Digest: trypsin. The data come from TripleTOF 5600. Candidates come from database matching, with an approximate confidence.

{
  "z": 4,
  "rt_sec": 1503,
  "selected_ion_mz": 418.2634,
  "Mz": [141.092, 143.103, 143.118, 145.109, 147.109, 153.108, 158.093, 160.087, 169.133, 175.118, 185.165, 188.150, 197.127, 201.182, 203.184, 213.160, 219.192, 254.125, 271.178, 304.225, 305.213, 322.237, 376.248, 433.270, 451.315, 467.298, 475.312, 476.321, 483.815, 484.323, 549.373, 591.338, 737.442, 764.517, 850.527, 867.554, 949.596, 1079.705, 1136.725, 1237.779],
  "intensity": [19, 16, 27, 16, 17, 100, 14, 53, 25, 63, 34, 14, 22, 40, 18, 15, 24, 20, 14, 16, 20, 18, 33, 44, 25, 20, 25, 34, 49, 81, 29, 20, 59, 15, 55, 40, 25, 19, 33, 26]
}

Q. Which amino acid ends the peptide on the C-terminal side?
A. The residue is arginine (R).

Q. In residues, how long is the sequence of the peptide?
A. The peptide is 12 residues long.

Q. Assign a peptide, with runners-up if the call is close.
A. (itraq8)-QTGIVLNRPVLR
Estimated confidence: 0.99

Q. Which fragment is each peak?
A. 158.09 -> y1-17 | 169.13 -> internal PV-28 | 175.12 -> y1 | 185.17 -> internal IV-28 | 197.13 -> internal PV | 213.16 -> internal IV | 271.18 -> y2-17 | 305.21 -> tag ion | 433.27 -> b1 | 467.30 -> y4-17 | 483.82 -> y8^2 | 484.32 -> y4 | 591.34 -> b3 | 737.44 -> y6-17 | 850.53 -> y7-17 | 867.55 -> y7 | 949.60 -> y8-17 | 1079.71 -> y9 | 1136.73 -> y10 | 1237.78 -> y11

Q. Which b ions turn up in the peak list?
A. b1 and b3.

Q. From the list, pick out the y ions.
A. y1, y4, y7, y8, y9, y10 and y11.

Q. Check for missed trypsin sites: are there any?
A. The peptide contains none.

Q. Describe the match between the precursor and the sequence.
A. The theoretical m/z is 418.2649, which gives an error of -3.6 ppm.